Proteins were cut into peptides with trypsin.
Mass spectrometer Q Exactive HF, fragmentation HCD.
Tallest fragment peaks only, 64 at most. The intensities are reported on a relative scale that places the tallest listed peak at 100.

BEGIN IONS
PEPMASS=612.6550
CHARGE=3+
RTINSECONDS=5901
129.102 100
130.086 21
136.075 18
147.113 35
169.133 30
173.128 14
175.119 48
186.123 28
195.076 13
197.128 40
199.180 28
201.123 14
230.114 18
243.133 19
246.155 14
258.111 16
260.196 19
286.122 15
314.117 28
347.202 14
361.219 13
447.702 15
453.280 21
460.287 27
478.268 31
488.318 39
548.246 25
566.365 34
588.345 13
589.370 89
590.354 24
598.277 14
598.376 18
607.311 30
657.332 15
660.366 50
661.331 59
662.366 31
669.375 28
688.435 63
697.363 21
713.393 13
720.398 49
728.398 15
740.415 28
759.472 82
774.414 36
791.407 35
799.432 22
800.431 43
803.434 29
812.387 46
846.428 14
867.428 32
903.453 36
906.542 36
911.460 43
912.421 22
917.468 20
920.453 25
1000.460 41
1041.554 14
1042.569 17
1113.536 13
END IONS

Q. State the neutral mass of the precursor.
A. That works out to 1834.943 Da: (m/z − 1.00728) × 3.

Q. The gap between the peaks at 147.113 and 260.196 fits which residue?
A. The distance between the peaks is 113.083, which fits the residue mass of leucine or isoleucine (L/I), 113.084.

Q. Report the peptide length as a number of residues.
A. 17 residues long.

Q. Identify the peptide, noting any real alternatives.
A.
1. AGKPVICATQM(+15.99)LESMIK	high

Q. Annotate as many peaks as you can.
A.
147.11 → y1
260.20 → y2
478.27 → y4
607.31 → y5
720.40 → y6
867.43 → y7
453.28 → b5
566.37 → b6
669.38 → b7
740.42 → b8
129.10 → y1-H2O
130.09 → y1-NH3
803.43 → y7-CH4SO
Likely also present: KTQEQLALEMAELTAR (3+, m/z 611.33): y1 175.12, y2 246.16, y3 347.20, y4 460.29, y6 660.37, y7 791.41, b7 799.43, y8 920.45, b9 1041.55